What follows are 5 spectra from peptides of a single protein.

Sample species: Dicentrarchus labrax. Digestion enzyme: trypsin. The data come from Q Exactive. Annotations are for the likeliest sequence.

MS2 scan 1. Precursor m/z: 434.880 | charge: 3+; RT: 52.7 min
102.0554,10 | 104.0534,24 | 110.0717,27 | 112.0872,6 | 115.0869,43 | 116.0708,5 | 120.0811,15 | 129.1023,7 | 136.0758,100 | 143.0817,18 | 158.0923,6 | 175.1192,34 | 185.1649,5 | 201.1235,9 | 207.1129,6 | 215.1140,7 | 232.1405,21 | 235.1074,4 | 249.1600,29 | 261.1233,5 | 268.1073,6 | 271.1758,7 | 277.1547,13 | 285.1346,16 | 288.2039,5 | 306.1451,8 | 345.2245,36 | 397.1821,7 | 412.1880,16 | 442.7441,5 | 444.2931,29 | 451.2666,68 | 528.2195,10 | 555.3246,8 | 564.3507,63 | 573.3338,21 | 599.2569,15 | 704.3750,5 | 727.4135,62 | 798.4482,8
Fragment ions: y1 +R at 175.1192, y2 +G at 232.1405, y3 +L at 345.2245, y4 +V at 444.2931, y5 +E at 573.3338, y6 +M at 704.3750, b2 +FH at 285.1346, b4 +QD at 528.2195, b5 +A at 599.2569, y1-NH3 at 158.0923, y2-NH3 at 215.1140, y5-H2O at 555.3246, imm(E) at 102.0554, imm(M) at 104.0534, imm(H) at 110.0717, imm(R-NH3) at 112.0872, imm(F) at 120.0811
Candidates, best first:
1) FHQDAMEVLGR, 0.99

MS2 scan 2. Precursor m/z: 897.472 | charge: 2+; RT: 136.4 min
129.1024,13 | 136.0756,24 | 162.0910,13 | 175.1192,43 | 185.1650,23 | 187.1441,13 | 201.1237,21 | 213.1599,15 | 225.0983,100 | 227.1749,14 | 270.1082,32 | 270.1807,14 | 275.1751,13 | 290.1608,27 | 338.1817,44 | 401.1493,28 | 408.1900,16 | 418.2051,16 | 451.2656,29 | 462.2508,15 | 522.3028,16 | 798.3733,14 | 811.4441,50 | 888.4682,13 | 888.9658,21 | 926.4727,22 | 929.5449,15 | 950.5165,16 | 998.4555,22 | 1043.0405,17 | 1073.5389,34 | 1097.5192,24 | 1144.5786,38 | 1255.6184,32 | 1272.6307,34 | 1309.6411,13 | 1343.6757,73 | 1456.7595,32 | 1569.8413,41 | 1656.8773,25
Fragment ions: y1 +R at 175.1192, y6 at 811.4441, y7 +D at 926.4727, y8 +F at 1073.5389, y9 +A at 1144.5786, y10 +Q at 1272.6307, y11 +A at 1343.6757, y12 +L at 1456.7595, y13 +L at 1569.8413, y14 +S at 1656.8773, b2 +HS at 225.0983, b3 +L at 338.1817, b4 +L at 451.2656, b5 +A at 522.3028, y10-NH3 at 1255.6184, precursor-H2O^2 at 888.4682, internal SL at 201.1237, internal LL at 227.1749, internal AQAF at 418.2051, precursor-H2O^2 iso1 at 888.9658
Candidates, best first:
1) HSLLAQAFDFQTFLR, 0.99

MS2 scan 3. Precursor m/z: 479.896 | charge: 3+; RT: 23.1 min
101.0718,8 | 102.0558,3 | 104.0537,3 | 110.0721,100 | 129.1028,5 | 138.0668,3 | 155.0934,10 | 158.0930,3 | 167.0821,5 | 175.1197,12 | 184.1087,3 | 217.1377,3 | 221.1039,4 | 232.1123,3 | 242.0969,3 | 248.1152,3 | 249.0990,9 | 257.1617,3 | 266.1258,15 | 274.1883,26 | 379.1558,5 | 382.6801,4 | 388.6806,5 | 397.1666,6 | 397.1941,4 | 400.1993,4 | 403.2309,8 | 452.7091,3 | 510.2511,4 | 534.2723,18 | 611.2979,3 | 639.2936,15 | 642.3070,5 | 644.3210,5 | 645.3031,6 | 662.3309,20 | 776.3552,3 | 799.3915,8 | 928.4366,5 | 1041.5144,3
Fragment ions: y1 +R at 175.1197, y2 +V at 274.1883, y3 +E at 403.2309, y4 +M at 534.2723, y5 +Q at 662.3309, y6 +H at 799.3915, y6^2 at 400.1993, y7 +E at 928.4366, y8 +L at 1041.5144, b2 +HQ at 266.1258, b3 +M at 397.1666, b4 +L at 510.2511, b5 +E at 639.2936, b6 +H at 776.3552, b6^2 at 388.6806, b7^2 +Q at 452.7091, y1-NH3 at 158.0930, y2-NH3 at 257.1617, y5-H2O at 644.3210, y5-NH3 at 645.3031, b2-H2O at 248.1152, b2-NH3 at 249.0990, b3-H2O at 379.1558, a5 at 611.2979, imm(Q) at 101.0718, imm(E) at 102.0558, imm(M) at 104.0537, imm(H) at 110.0721
Candidates, best first:
1) HQMLEHQMEVR, 0.99

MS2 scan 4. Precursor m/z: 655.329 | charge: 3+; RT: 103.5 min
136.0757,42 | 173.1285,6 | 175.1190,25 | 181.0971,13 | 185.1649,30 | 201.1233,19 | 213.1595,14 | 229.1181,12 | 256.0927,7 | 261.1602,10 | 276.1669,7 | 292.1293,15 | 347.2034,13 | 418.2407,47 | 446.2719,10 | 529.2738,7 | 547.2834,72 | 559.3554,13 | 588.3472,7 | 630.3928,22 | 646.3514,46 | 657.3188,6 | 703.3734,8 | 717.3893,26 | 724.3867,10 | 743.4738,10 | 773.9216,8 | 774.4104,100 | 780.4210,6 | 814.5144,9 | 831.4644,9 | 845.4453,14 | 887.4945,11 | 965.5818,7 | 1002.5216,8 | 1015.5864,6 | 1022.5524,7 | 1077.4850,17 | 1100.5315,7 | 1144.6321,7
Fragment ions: y1 +R at 175.1190, y2 +T at 276.1669, y3 +A at 347.2034, y4 +A at 418.2407, y5 +E at 547.2834, y6 +V at 646.3514, y7 +A at 717.3893, y8 +G at 774.4104, y9 +L at 887.4945, y10 +D at 1002.5216, b2 +LV at 213.1595, b6 at 657.3188, b10 at 1077.4850, y5-H2O at 529.2738, a2 at 185.1649, internal DL-CO at 201.1233, internal DL at 229.1181
Candidates, best first:
1) LVSQDNFGTDLGAVEAATR, 0.99

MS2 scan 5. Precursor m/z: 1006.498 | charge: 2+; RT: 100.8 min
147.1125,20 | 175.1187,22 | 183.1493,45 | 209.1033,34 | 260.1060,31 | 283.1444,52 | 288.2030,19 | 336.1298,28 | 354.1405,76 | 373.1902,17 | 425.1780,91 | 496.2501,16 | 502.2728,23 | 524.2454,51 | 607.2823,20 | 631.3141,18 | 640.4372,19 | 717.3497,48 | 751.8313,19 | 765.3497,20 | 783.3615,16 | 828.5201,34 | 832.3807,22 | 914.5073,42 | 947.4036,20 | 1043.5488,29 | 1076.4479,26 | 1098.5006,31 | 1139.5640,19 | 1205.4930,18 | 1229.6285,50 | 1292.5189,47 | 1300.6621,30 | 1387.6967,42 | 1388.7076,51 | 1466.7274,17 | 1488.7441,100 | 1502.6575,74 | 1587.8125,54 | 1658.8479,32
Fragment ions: y1 +R at 175.1187, y5 at 502.2728, y6 +E at 631.3141, y9 +GLL at 914.5073, y10 +E at 1043.5488, y11 +W at 1229.6285, y12 +A at 1300.6621, y13 +S at 1387.6967, y14 +T at 1488.7441, y15 +V at 1587.8125, y16 +A at 1658.8479, b3 +SEH at 354.1405, b4 +A at 425.1780, b5 +V at 524.2454, b8 +TSA at 783.3615, b3-H2O at 336.1298, b6-H2O at 607.2823, b8-H2O at 765.3497, a5 at 496.2501, internal HA at 209.1033, y13 iso1 at 1388.7076
Candidates, best first:
1) SEHAVTSAWEGLLEAGQAR, 0.99

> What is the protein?
Spectrin beta chain (sptbn2, A0A8C4DBY1).